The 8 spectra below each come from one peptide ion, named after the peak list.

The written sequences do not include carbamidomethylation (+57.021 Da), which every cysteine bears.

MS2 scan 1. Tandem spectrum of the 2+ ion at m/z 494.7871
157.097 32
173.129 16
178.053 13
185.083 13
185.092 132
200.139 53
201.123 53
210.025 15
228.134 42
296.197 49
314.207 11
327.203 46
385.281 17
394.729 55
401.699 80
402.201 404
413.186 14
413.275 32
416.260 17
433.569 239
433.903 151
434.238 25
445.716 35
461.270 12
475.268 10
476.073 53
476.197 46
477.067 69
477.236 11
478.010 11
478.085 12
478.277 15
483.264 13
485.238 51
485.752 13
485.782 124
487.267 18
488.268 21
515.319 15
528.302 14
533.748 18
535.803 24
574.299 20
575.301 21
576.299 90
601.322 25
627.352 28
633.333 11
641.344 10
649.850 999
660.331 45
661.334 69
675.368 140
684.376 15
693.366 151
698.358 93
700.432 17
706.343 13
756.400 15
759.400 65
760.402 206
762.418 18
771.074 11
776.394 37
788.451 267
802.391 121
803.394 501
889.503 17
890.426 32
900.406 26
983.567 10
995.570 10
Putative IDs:
1) VTIVDSLNK [0.99]
Theoretical neutral mass: 987.5601 Da | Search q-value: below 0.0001 | Stretches of unproven order: S6-K9
Peak annotations:
173.129  a2
201.123  b2
296.197  b3-H2O
314.207  b3
385.281  a4
394.729  y7²⁺
413.275  b4
461.270  y4
485.782  parent-H2O²⁺
528.302  b5
576.299  y5
675.368  y6
788.451  y7
889.503  y8

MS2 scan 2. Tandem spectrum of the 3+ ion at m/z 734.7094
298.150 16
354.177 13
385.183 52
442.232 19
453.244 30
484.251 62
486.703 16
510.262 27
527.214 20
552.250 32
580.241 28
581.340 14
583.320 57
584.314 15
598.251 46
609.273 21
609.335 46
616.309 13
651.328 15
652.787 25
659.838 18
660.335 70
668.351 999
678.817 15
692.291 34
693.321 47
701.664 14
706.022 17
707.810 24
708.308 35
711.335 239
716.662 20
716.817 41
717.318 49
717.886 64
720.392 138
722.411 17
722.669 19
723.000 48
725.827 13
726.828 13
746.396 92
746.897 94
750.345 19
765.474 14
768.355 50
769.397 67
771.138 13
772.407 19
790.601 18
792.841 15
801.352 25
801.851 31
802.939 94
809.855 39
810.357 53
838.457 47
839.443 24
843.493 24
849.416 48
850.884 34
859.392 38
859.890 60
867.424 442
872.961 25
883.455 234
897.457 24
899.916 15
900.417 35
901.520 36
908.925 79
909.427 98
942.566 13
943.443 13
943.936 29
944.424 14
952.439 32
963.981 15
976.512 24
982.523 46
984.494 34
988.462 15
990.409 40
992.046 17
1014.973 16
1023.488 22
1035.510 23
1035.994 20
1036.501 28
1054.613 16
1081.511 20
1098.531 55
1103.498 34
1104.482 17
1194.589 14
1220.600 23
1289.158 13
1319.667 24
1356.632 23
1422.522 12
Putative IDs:
1) SYFEALGVPAGQVYPIAYEK [0.99]
Theoretical neutral mass: 2201.1045 Da | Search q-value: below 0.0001 | Stretches of unproven order: S1-Y2, F3-E4, P9-A10, G11-Q12, P15-K20
Peak annotations:
354.177  internal PAGQ
442.232  y7²⁺
453.244  internal PAGQV
527.214  b4
580.241  b5-H2O
598.251  b5
616.309  internal PAGQVY
659.838  y12-NH3²⁺
668.351  y12²⁺
693.321  b6-H2O
711.335  b6
717.886  y13²⁺
720.392  y6
746.396  y14²⁺
746.897  y14²⁺ isotope
750.345  b7-H2O
768.355  b7
802.939  y15²⁺
838.457  y16²⁺
849.416  b8-H2O
867.424  b8
883.455  y7
976.512  y18²⁺
982.523  y8
1035.510  b10
1220.600  b12
1319.667  b13

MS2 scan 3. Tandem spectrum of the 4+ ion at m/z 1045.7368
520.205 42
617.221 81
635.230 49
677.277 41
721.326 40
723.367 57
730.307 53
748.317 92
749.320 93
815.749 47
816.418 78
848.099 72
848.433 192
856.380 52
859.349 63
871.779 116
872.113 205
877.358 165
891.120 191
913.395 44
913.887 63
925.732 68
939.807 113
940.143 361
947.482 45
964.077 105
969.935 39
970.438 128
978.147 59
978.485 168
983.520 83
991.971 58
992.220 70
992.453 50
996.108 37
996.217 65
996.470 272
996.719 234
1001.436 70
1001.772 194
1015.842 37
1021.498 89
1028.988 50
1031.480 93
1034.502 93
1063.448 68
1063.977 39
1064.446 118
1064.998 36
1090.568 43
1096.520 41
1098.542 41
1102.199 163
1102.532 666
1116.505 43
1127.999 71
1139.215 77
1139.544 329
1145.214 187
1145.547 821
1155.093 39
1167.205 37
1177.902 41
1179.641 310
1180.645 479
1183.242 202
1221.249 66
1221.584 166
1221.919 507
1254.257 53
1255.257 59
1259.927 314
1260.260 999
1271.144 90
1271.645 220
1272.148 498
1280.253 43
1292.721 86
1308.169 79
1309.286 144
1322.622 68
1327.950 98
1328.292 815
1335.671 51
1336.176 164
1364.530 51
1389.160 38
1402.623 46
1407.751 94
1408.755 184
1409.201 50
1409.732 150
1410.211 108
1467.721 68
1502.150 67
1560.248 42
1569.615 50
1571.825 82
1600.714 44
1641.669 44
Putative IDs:
1) AEGFDDIEWGEDFGAPHETAIANHYDLPVFITNYPTK [0.90]
Theoretical neutral mass: 4178.9174 Da | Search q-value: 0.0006 | Stretches of unproven order: A1-D5, G10-D12, F13-A15, P16-Y25, P28-V29, F30-I31, T32-K37
Peak annotations:
520.205  b5
617.221  b6-H2O
635.230  b6
723.367  y6
730.307  b7-H2O
748.317  b7
859.349  b8-H2O
877.358  b8
983.520  y8
1063.448  b9
1179.641  y10
1271.144  y22²⁺
1271.645  y22²⁺ isotope
1272.148  y22²⁺ 2nd isotope
1292.721  y11
1364.530  b12
1407.751  y12

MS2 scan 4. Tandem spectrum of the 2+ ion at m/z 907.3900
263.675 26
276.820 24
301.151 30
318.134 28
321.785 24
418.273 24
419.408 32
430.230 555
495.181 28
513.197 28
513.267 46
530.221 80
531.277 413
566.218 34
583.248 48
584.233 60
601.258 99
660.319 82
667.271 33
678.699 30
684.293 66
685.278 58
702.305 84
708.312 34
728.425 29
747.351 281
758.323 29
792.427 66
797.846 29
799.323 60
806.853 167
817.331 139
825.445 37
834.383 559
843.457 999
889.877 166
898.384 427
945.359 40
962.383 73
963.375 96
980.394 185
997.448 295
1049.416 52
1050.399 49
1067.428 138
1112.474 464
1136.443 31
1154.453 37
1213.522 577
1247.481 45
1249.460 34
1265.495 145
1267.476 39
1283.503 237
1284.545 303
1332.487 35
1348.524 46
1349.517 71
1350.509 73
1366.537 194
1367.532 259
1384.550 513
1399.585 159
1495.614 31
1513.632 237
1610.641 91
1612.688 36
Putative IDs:
1) SNVNDATDYSSETPEGK [0.99]
Theoretical neutral mass: 1812.7650 Da | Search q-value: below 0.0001 | Stretches of unproven order: S1-N2, P14-E15, G16-K17
Peak annotations:
301.151  b3
430.230  y4
513.197  b5-NH3
513.267  y5-H2O
530.221  b5
531.277  y5
583.248  b6-H2O
584.233  b6-NH3
601.258  b6
660.319  y6
684.293  b7-H2O
685.278  b7-NH3
702.305  b7
747.351  y7
797.846  y15-H2O²⁺
799.323  b8-H2O
806.853  y15²⁺
817.331  b8
834.383  y8
898.384  parent-H2O²⁺
962.383  b9-H2O
963.375  b9-NH3
980.394  b9
997.448  y9
1049.416  b10-H2O
1050.399  b10-NH3
1067.428  b10
1112.474  y10
1136.443  b11-H2O
1154.453  b11
1213.522  y11
1265.495  b12-H2O
1283.503  b12
1366.537  b13-H2O
1367.532  b13-NH3
1384.550  b13
1399.585  y13
1495.614  y14-H2O
1513.632  y14
1610.641  b15
1612.688  y15

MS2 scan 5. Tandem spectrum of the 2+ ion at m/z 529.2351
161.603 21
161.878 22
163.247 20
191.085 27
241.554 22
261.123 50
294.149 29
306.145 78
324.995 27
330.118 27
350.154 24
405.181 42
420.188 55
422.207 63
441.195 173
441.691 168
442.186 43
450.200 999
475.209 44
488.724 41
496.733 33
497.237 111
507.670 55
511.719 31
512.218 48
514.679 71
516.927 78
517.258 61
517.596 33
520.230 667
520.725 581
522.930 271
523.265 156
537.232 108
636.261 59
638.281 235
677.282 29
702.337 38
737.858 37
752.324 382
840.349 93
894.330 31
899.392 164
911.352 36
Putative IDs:
1) SAFNTDQM(+15.99)K [0.99]
Theoretical neutral mass: 1056.4546 Da | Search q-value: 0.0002 | Stretches of unproven order: S1-A2
Peak annotations:
294.149  y2
306.145  b3
405.181  y3-NH3
420.188  b4
422.207  y3
441.195  y7-H2O²⁺
441.691  y7-NH3²⁺
450.200  y7²⁺
497.237  parent-CH4SO²⁺
520.230  parent-H2O²⁺
520.725  parent-NH3²⁺
537.232  y4
636.261  b6
638.281  y5
752.324  y6
894.330  b8-NH3
899.392  y7
911.352  b8

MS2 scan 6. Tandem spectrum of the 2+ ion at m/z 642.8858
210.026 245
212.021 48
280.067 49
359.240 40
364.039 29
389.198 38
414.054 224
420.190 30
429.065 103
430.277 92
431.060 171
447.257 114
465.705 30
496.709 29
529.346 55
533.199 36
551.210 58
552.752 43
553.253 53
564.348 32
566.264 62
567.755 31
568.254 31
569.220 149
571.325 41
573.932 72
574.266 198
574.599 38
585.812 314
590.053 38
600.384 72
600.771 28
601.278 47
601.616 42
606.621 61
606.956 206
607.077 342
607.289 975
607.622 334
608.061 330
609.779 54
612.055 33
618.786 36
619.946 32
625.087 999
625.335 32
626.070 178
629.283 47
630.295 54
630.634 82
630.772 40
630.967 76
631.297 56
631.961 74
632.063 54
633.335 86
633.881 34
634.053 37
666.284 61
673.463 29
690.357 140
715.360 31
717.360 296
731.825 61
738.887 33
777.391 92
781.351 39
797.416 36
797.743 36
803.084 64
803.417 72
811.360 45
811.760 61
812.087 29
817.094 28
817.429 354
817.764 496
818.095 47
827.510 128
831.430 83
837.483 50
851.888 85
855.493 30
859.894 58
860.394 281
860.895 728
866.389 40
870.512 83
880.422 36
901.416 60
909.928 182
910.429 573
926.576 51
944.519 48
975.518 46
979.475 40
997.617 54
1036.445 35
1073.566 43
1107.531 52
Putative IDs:
1) STVAVNLAVALAR [0.90]
Theoretical neutral mass: 1283.7561 Da | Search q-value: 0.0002 | Stretches of unproven order: S1-V3, N6-L7, L11-R13
Peak annotations:
359.240  y3
430.277  y4
529.346  y5
600.384  y6
633.881  parent-H2O²⁺
827.510  y8
837.483  b9-H2O
855.493  b9
926.576  y9
997.617  y10

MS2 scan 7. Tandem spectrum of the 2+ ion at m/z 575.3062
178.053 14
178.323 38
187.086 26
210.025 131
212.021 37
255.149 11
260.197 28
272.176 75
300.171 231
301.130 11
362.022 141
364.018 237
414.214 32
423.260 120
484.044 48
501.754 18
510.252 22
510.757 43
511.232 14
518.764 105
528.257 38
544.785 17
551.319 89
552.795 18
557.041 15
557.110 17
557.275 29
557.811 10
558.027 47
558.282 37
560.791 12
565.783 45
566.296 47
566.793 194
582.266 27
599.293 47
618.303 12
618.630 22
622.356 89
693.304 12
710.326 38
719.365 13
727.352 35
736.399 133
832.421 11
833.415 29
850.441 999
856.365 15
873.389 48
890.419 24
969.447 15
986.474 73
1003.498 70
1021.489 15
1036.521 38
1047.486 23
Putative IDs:
1) LWNNAQYLK [0.99]
Theoretical neutral mass: 1148.5978 Da | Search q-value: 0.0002 | Stretches of unproven order: none
Peak annotations:
260.197  y2
272.176  a2
300.171  b2
301.130  internal WN
414.214  b3
423.260  y3
510.252  b4-H2O
511.232  b4-NH3
518.764  y8²⁺
528.257  b4
551.319  y4
566.296  parent-H2O²⁺
566.793  parent-NH3²⁺
582.266  b5-NH3
599.293  b5
622.356  y5
710.326  b6-NH3
727.352  b6
736.399  y6
833.415  y7-NH3
850.441  y7
873.389  b7-NH3
890.419  b7
986.474  b8-NH3
1003.498  b8
1036.521  y8

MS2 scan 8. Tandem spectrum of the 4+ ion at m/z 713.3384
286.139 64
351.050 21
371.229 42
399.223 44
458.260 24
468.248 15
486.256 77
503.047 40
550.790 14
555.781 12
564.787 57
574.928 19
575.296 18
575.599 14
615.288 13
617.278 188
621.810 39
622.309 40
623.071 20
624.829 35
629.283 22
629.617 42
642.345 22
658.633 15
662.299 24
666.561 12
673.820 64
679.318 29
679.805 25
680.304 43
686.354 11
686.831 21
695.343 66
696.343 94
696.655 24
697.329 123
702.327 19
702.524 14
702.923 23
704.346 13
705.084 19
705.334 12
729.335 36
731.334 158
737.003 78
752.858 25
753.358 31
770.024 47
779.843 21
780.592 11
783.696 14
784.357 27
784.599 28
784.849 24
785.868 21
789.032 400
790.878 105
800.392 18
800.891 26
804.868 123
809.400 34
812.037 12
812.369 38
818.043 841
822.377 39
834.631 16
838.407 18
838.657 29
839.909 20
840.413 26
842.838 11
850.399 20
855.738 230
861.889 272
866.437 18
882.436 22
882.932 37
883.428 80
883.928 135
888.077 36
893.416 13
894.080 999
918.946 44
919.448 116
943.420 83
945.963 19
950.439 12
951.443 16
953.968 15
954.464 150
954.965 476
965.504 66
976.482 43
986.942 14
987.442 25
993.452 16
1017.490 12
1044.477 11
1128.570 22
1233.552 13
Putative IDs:
1) GLDISGVSHVYNFDIPQDTESYTHR [0.99]
Theoretical neutral mass: 2849.3257 Da | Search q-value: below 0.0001 | Stretches of unproven order: G1-L2, S8-H9, P16-D18, T19-R25
Peak annotations:
286.139  b3
371.229  a4
399.223  b4
458.260  a5
468.248  b5-H2O
486.256  b5
555.781  b11-H2O²⁺
564.787  b11²⁺
574.928  y14³⁺
617.278  y10²⁺
621.810  b12²⁺
622.309  b12²⁺ isotope
629.283  y15³⁺
629.617  y15³⁺ isotope
642.345  b7
673.820  y11²⁺
686.831  b13-NH3²⁺
695.343  b13²⁺
731.334  y12²⁺
737.003  y18³⁺
752.858  b14²⁺
753.358  b14²⁺ isotope
770.024  y19³⁺
789.032  y20³⁺
800.392  b15-H2O²⁺
800.891  b15-NH3²⁺
804.868  y13²⁺
809.400  b15²⁺
818.043  y21³⁺
855.738  y22³⁺
861.889  y14²⁺
866.437  b9
893.416  y7
894.080  y23³⁺
943.420  y15²⁺
965.504  b10
1128.570  b11
1233.552  y10

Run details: This one is from Staphylococcus aureus. Experimental condition: strain: USA300 JE2; material: cells; medium: tryptic soy agar with 100 mM MgCl2; time: 24 h growth; extract: streptavidin enrichment of probe-labelled proteins. Peptides were generated by digestion with trypsin. Setup: LTQ Orbitrap, CID.